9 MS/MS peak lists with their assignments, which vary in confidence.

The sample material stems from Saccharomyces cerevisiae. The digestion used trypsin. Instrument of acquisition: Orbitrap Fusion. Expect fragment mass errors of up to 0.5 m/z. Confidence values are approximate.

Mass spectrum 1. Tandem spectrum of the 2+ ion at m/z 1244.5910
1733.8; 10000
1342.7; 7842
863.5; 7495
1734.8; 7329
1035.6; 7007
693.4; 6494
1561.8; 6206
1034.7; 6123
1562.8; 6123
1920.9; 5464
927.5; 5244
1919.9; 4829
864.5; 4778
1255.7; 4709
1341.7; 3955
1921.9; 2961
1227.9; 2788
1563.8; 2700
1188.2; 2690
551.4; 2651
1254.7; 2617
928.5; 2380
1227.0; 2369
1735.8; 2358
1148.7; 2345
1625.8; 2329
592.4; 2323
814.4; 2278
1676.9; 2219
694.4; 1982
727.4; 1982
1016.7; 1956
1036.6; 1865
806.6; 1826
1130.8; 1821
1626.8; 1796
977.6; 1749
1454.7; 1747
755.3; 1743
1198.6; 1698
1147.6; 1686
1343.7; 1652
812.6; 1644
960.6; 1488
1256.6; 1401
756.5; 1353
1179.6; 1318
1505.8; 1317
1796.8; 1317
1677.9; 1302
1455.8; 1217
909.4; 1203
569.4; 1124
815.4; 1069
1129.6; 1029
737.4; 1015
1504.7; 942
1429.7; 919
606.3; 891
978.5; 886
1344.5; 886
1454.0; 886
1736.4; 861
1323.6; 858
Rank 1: IPSASIWGN[+0.9840]GYSGYGNGITNTTTR
Posterior probability: 98%
Backbone bonds with an ion: 14 of 23
Assignments:
- y5+, 592.4
- y6+, 693.4
- y7+, 806.6
- y8+, 863.5
- y9+, 977.6
- y10+, 1034.7
- y12+, 1254.7
- y13+, 1341.7
- y14+, 1504.7
- y15+, 1561.8
- y16+, 1676.9
- y17+, 1733.8
- y18+, 1919.9
- y23++, 1188.2
- b6+, 569.4
- b8+, 812.6
- b9+, 927.5
- b11+, 1147.6
- b14+, 1454.7
- b16+, 1625.8
- y11-H2O+, 1179.6
- y13-H2O+, 1323.6
- b6-H2O+, 551.4
- b7-H2O+, 737.4
- b9-H2O+, 909.4
- b11-H2O+, 1129.6
- a7+, 727.4
- y18++ or y9-NH3+, 960.6
- y22-H2O++ or b11-NH3+, 1130.8
- y6+ M+1, 694.4
- y8+ M+1, 864.5
- b9+ M+1, 928.5
- y9+ M+1, 978.5
- b14+ M+1, 1455.8
- y15+ M+1, 1562.8
- b16+ M+1, 1626.8
- y16+ M+1, 1677.9
- y17+ M+1, 1734.8
- y18+ M+1, 1920.9

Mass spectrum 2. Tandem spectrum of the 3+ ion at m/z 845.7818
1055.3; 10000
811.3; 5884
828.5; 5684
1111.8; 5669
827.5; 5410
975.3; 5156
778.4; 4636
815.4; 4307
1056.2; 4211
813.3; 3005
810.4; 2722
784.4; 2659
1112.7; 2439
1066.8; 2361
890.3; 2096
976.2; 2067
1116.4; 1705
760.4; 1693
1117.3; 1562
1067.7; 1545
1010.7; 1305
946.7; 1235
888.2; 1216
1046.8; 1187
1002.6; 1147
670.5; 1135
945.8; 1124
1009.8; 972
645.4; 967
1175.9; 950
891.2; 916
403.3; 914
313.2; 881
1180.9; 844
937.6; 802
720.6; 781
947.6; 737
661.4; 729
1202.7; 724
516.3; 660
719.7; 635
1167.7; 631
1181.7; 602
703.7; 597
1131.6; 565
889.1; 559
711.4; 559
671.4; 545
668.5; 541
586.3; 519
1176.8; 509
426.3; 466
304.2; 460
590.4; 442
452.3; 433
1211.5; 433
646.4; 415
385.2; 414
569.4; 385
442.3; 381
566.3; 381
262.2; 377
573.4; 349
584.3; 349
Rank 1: LAQIC[+57.0215]GLNLIVHAEELDELVER via the M+1 peak
Posterior probability: 98%
Backbone bonds with an ion: 17 of 21
Assignments:
- y2+, 304.2
- y3+, 403.3
- y4+, 516.3
- y5+, 645.4
- y6+, 760.4
- y8+, 1002.6
- y9+, 1131.6
- y9++, 566.3
- y10+, 1202.7
- y11++, 670.5
- y15++, 890.3
- y16++, 946.7
- y17++, 975.3
- y18++, 1055.3
- y19++, 1111.8
- y20++, 1175.9
- y20+++, 784.4
- y21++, 1211.5
- b3+, 313.2
- b4+, 426.3
- b5+, 586.3
- b16++, 888.2
- b17++, 945.8
- b18++, 1009.8
- b19++, 1066.8
- b20++, 1116.4
- b21++, 1180.9
- y3-H2O+, 385.2
- y11-H2O++, 661.4
- b5-NH3+, 569.4
- y5+ M+1, 646.4

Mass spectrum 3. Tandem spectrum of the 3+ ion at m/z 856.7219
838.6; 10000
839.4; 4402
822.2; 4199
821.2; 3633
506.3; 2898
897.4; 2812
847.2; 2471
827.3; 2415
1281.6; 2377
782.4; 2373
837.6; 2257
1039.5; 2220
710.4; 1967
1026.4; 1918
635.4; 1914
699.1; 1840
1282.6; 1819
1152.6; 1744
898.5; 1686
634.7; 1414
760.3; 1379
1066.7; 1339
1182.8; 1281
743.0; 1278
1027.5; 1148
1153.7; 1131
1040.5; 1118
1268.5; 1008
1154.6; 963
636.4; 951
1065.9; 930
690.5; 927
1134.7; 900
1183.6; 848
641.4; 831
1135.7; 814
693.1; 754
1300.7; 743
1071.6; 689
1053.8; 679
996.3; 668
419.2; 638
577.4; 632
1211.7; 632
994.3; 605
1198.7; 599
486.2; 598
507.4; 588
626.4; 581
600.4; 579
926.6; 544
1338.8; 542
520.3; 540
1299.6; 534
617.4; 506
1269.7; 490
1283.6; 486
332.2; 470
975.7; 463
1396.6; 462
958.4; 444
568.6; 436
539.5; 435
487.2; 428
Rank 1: ELDGDVNGHKFSVSGEGEGDATYGK
Posterior probability: 70%
Assignments:
- y9+, 897.4
- y10+, 1026.4
- y13++, 635.4
- b12+, 1299.6
- y13-H2O++, 626.4
- b8-H2O+, 782.4
- b12-H2O+, 1281.6
- b16-H2O++, 827.3
- b12-H2O++ or y19-H2O+++, 641.4
- y9+ M+1, 898.5
- y10+ M+1, 1027.5
- b12-H2O+ M+1, 1282.6

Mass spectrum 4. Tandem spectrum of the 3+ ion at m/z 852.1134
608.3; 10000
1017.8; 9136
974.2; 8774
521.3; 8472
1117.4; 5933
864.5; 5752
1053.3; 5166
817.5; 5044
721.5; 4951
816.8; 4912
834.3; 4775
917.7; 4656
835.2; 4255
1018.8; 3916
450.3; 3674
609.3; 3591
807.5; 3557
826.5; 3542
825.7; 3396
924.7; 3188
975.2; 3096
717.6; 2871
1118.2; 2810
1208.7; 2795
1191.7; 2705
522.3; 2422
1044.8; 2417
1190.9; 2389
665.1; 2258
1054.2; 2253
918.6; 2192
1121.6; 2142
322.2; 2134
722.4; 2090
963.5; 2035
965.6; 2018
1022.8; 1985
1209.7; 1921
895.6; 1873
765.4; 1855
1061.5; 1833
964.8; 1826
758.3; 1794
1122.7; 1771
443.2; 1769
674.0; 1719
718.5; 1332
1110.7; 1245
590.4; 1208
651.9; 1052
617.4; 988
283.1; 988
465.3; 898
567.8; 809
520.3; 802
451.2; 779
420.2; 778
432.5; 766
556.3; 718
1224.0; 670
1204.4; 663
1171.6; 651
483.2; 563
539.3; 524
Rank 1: GEH[+57.0215]ISAIVPGQSISGTLELSAQFR
Posterior probability: 30%
Other contenders: [+57.0215]-GEHISAIVPGQSISGTLELSAQFR (20%); GE[+57.0215]HISAIVPGQSISGTLELSAQFR (20%)
The peaks do not settle the modification site.
Assignments, assuming the first:
- y2+, 322.2
- y3+, 450.3
- y4+, 521.3
- y5+, 608.3
- y6+, 721.5
- y8+, 963.5
- y10+, 1121.6
- y11+, 1208.7
- y17++, 895.6
- b7+, 765.4
- b8+, 864.5
- b12++, 617.4
- b13++, 674.0
- b14++, 717.6
- b18++, 917.7
- b19++, 974.2
- b20++, 1017.8
- b21++, 1053.3
- b22++, 1117.4
- b23++, 1190.9
- y5-H2O+, 590.4
- b13-H2O++, 665.1
- y3+ M+1, 451.2
- y4+ M+1, 522.3
- y5+ M+1, 609.3
- y6+ M+1, 722.4
- y10+ M+1, 1122.7
- y11+ M+1, 1209.7

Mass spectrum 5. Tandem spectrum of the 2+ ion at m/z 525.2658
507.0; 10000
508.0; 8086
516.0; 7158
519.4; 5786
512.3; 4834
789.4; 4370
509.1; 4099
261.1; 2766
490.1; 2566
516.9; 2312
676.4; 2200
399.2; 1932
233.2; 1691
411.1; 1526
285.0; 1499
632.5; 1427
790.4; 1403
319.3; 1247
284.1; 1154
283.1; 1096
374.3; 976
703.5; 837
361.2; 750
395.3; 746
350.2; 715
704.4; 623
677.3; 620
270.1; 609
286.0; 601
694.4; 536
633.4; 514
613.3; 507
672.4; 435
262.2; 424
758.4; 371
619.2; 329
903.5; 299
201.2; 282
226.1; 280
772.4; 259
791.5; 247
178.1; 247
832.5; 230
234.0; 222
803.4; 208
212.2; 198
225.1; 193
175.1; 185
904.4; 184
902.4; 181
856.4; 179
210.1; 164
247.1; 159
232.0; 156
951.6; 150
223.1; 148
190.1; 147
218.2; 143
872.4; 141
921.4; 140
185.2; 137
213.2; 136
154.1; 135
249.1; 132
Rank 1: LFIGDQNN[+0.9840]K
Posterior probability: 90%
Backbone bonds with an ion: 4 of 8
Assignments:
- y5+, 619.2
- y6+, 676.4
- y7+, 789.4
- y7++, 395.3
- b2+, 261.1
- b3+, 374.3
- b8+, 903.5
- y7-NH3+, 772.4
- a2+, 233.2
- precursor-H2O++, 516.0
- y6+ M+1, 677.3
- y7+ M+1, 790.4
- b8+ M+1, 904.4

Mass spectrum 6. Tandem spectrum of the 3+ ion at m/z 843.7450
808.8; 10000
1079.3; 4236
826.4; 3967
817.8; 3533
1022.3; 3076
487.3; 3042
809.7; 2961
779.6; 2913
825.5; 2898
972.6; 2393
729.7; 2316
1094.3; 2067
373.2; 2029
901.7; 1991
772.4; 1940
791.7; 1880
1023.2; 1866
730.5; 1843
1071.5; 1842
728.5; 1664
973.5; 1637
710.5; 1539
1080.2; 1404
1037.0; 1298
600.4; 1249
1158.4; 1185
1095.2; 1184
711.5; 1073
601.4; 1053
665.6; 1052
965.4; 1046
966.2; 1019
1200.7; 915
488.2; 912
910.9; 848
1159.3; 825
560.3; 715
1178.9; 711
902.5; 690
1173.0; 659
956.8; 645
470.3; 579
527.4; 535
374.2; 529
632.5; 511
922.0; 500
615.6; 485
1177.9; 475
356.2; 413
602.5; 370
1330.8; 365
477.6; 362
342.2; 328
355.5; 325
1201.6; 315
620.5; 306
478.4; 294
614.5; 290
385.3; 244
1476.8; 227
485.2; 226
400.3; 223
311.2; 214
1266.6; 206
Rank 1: [+57.0215]-KIC[+57.0215]NHPFVFEEVEDQINPTR
Posterior probability: 45%
Other contenders: KIC[+57.0215]NH[+57.0215]PFVFEEVEDQINPTR (25%)
The peaks do not settle the modification site.
Assignments, assuming the first:
- y3+, 373.2
- y4+, 487.3
- y5+, 600.4
- y6+, 728.5
- y8+, 972.6
- y9+, 1071.5
- y12+, 1476.8
- y15++, 910.9
- b15++, 965.4
- b16++, 1022.3
- b17++, 1079.3
- y4-NH3+, 470.3
- y7-H2O+, 825.5
- y7-NH3+, 826.4
- y11++ or b10++, 665.6
- b5+ or y6-H2O+, 710.5
- b11++ or y12-H2O++, 729.7
- b12++ or y13-H2O++, 779.6
- b14++ or y15-H2O++, 901.7
- b9+ or y10+, 1200.7
- y3+ M+1, 374.2
- y4+ M+1, 488.2
- y8+ M+1, 973.5

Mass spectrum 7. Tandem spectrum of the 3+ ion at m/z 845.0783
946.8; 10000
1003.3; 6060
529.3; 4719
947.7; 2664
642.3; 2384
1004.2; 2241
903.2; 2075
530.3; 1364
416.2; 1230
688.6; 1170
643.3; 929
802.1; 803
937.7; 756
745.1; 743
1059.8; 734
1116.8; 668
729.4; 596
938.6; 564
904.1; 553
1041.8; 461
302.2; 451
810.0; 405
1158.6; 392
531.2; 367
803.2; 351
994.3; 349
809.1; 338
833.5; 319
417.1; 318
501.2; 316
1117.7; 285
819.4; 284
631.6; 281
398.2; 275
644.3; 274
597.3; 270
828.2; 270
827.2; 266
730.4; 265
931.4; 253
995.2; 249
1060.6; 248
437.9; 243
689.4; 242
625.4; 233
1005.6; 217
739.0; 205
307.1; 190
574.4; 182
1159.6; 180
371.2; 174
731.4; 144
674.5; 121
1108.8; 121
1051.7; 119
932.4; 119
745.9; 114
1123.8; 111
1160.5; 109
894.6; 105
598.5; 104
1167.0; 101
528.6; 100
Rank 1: [+27.9949]-C[+57.0215]LNLISDSNINNSSVAEKEEIR
Posterior probability: 90%
Backbone bonds with an ion: 8 of 21
Assignments:
- y7++, 437.9
- y12++, 688.6
- y14++, 802.1
- y16++, 903.2
- y17++, 946.8
- y18++, 1003.3
- y19++, 1059.8
- y20++, 1116.8
- b2+, 302.2
- b3+, 416.2
- b4+, 529.3
- b5+, 642.3
- b6+, 729.4
- b8+, 931.4
- b10+, 1158.6
- b3-H2O+, 398.2
- b5-NH3+, 625.4
- a4+, 501.2
- b4+ M+1, 530.3
- b5+ M+1, 643.3
- b6+ M+1, 730.4
- b8+ M+1, 932.4
- b10+ M+1, 1159.6

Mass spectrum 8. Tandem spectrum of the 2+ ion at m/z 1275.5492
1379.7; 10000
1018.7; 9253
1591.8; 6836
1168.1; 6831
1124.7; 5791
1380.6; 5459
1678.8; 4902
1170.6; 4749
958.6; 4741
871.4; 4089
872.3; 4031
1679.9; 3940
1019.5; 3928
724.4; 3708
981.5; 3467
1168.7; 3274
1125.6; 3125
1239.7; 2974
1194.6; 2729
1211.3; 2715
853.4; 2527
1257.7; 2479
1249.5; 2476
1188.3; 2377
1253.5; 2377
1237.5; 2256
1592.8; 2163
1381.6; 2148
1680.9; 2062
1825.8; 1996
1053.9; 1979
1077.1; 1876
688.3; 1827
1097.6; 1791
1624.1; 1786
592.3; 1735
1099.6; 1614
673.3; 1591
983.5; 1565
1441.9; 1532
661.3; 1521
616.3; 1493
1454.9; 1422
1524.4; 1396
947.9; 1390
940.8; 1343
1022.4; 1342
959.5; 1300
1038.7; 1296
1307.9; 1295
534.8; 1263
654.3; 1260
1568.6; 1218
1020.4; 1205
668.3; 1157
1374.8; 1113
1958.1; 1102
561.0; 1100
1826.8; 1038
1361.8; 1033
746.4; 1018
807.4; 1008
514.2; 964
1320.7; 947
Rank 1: DVSPDPIFSPDPADDSSNTSDAGSR via the M+1 peak
Posterior probability: 90%
Backbone bonds with an ion: 10 of 24
Assignments:
- y6+, 592.3
- y8+, 807.4
- y10+, 981.5
- y14+, 1379.7
- y16+, 1591.8
- y17+, 1678.8
- y18+, 1825.8
- y20++, 1018.7
- y22++, 1124.7
- y23++, 1168.1
- b5+, 514.2
- b7+, 724.4
- b8+, 871.4
- b9+, 958.6
- b11+, 1170.6
- b19+, 1958.1
- y12-NH3+, 1194.6
- b13-H2O+, 1320.7
- a12+, 1239.7
- b9+ M+1, 959.5
- y14+ M+1, 1380.6
- y16+ M+1, 1592.8
- y17+ M+1, 1679.9
- y18+ M+1, 1826.8

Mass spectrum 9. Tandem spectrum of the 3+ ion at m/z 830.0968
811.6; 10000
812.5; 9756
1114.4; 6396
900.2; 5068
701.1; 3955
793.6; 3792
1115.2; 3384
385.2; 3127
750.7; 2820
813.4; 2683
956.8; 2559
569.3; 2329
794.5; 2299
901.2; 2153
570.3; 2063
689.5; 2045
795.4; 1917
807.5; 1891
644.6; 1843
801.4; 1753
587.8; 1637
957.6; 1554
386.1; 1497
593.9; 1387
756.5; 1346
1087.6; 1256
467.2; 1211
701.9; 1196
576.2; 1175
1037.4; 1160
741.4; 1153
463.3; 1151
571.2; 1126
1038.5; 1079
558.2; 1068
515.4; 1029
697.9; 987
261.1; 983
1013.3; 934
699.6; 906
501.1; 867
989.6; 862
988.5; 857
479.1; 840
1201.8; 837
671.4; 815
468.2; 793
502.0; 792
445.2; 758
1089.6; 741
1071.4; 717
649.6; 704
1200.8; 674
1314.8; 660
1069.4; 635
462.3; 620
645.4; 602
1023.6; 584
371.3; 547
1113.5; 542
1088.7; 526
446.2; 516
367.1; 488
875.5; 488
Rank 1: FISDLLWLVLIHPENFTC[+57.0215]N[+0.9840]R
Posterior probability: 60%
Other contenders: FISDLLWLVLIHPEN[+0.9840]FTC[+57.0215]NR (30%)
The peaks do not settle the modification site.
Assignments, assuming the first:
- y11++, 701.1
- y12+++, 501.1
- y13++, 807.5
- y14++, 900.2
- y17++, 1071.4
- y18++, 1114.4
- b2+, 261.1
- b4+, 463.3
- b5+, 576.2
- b6+, 689.5
- b7+, 875.5
- b8+, 988.5
- b9+, 1087.6
- b10+, 1200.8
- b4-H2O+, 445.2
- b5-H2O+, 558.2
- b6-H2O+, 671.4
- b9+ M+1, 1088.7